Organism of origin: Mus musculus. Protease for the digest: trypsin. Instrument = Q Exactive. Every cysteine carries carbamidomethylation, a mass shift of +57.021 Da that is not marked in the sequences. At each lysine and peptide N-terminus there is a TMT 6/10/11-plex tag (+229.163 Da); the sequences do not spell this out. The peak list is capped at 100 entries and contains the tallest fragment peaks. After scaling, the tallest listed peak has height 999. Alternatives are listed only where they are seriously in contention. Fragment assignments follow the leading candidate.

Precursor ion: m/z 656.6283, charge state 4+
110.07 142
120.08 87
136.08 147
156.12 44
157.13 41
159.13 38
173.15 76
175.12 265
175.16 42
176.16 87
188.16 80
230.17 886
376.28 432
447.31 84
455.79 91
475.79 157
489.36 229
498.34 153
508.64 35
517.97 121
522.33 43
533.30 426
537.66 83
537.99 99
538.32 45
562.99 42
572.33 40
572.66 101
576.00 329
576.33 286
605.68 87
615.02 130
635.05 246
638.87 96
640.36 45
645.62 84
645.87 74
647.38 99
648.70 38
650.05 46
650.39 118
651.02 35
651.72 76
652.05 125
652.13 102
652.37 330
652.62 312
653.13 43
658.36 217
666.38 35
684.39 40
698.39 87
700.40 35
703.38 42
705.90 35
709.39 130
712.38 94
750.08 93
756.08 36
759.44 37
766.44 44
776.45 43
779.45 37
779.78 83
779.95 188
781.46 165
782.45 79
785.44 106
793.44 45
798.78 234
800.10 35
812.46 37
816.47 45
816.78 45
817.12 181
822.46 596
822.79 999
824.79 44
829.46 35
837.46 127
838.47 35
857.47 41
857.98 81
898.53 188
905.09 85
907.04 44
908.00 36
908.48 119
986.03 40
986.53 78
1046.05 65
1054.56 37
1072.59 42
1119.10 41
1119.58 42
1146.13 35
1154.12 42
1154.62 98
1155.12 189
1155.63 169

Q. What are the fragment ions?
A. 120.08 = imm. F, 136.08 = imm. Y, 230.17 = whole tag, 376.28 = y1, 475.79 = b4²⁺, 489.36 = y2, 517.97 = b7³⁺, 533.30 = b5²⁺, 572.33 = b8³⁺, 615.02 = b9³⁺, 652.37 = precursor-NH3⁴⁺, 652.62 = precursor-NH3⁴⁺ M+1, 712.38 = b11³⁺, 750.08 = b12³⁺, 776.45 = b7²⁺, 779.95 = y8²⁺, 781.46 = y4, 837.46 = y9²⁺, 857.98 = b8²⁺, 986.53 = b10²⁺, 1072.59 = y6

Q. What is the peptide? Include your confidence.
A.
* FTKDDKEYQEYLK, probability 0.95

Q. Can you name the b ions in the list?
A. b4, b5, b7, b8, b9, b10, b11 and b12.

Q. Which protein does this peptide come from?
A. RNA guanine-N7 methyltransferase activating subunit (Ramac, Q9CQY2), residues 19 to 31.